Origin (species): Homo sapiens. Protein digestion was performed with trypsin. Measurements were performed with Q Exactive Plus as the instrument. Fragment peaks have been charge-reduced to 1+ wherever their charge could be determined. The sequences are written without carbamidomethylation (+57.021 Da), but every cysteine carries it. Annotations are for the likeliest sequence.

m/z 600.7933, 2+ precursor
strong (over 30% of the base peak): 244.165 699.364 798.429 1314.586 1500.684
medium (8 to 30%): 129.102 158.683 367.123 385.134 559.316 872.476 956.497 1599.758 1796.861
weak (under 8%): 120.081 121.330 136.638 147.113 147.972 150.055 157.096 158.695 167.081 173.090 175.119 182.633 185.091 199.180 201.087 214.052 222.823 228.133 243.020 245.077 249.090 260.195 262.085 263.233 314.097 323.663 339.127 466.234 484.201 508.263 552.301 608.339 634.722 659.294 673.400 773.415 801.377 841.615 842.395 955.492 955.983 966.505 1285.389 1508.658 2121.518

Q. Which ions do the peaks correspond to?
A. 147.113 y1 +K | 260.195 y2 +L | 552.301 y4 +YE | 699.364 y5 +F | 798.429 y6 +V | 956.497 y8 +SA | 245.077 b2 +ED | 129.102 y1-18 | 314.097 b3-18 | 385.134 b4-18 | 484.201 b5-18 | 120.081 F immonium

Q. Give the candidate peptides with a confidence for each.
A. {"EDSAVFYELK": "high, 99%"}